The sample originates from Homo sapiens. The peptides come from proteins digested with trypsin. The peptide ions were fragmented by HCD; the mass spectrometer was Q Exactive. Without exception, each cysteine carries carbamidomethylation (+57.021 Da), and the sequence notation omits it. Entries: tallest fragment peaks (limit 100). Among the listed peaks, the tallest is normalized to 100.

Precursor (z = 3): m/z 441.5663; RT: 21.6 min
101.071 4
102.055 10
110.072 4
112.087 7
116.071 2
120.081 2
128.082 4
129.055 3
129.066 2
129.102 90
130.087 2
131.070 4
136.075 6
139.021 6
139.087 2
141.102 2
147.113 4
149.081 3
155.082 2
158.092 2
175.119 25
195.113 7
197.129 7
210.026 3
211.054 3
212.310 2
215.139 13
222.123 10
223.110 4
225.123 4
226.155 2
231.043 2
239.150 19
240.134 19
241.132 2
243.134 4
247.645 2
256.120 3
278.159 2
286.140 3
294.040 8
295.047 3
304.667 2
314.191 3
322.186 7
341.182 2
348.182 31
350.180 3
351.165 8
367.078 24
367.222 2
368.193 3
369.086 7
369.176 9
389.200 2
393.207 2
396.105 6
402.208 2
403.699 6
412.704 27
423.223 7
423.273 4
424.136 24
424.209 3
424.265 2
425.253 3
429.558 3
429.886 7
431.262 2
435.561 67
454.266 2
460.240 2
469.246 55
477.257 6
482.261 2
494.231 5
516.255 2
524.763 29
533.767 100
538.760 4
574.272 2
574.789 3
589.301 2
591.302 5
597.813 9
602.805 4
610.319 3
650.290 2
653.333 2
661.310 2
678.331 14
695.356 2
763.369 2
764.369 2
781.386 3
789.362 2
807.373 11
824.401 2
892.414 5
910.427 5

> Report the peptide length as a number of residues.
The peptide has 10 residues.

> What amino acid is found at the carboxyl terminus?
Arginine, R.

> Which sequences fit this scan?
QKELESNYRR (prob. 0.99)

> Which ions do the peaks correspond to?
  175.119 y1
  247.645 y3++
  304.667 y4++
  695.356 y5
  348.182 y5++
  824.401 y6
  412.704 y6++
  469.246 y7++
  533.767 y8++
  597.813 y9++
  574.789 b9++
  158.092 y1-NH3
  314.191 y2-NH3
  477.257 y3-NH3
  591.302 y4-NH3
  678.331 y5-NH3
  807.373 y6-NH3
  403.699 y6-H2O++
  460.240 y7-H2O++
  524.763 y8-H2O++
  589.301 y9-NH3++
  239.150 b2-H2O
  240.134 b2-NH3
  120.081 b2-H2O++
  368.193 b3-H2O
  369.176 b3-NH3
  482.261 b4-NH3
  610.319 b5-H2O
  101.071 a1
  435.561 precursor-H2O+++
  215.139 EL-CO internal
  225.123 EL-H2O internal
  243.134 EL internal
  102.055 immonium E
  112.087 immonium R-NH3
  136.075 immonium Y